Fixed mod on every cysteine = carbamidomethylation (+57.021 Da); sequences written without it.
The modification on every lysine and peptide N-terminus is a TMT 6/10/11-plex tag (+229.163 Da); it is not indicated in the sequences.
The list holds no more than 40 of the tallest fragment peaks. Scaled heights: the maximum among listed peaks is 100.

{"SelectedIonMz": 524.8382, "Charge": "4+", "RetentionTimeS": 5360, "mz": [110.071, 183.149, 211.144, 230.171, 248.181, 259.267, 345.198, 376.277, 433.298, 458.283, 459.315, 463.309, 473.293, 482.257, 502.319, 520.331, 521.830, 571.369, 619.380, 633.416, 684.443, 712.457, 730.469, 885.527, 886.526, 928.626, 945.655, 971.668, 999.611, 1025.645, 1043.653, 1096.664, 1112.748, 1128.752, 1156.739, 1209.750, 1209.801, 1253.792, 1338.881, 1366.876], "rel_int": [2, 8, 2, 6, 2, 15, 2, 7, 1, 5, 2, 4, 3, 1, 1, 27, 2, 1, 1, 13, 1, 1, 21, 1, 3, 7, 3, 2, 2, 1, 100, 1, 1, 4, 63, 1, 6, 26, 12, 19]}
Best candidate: DLIKDLPIPLGSK - confident
Formula: C89[13C]12H173N18[15N]3O25; Theoretical neutral mass: 2095.3225 Da; Precursor mass error: +0.6 ppm; Matched intensity: 86%; Cleavages seen: 12 of 12; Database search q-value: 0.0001; Protein's organism: Bacillus subtilis; Observed mass: 2095.324 Da; Residues whose order the peaks leave open: none
Ion assignments: 376.277: y1, 463.309: y2, 520.331: y3, 633.416: y4, 730.469: y5, 345.198: b1, 458.283: b2, 571.369: b3, 928.626: b4, 1043.653: b5, 1156.739: b6, 1253.792: b7, 1366.876: b8, 502.319: y3-H2O, 712.457: y5-H2O, 1025.645: b5-H2O, 1338.881: a8, 183.149: LP-CO internal, 211.144: LP internal, 473.293: KD internal, 230.171: cleaved tag

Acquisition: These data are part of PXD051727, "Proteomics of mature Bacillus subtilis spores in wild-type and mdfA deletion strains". Source species: Bacillus subtilis PY79. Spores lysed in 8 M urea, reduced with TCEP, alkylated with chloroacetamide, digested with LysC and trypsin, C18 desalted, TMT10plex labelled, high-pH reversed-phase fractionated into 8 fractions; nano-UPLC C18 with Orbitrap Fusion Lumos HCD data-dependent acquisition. Sample details: strain: PY79; material: mature spores; extract: high pH reversed-phase peptide fraction; fraction: 6. enzyme=trypsin.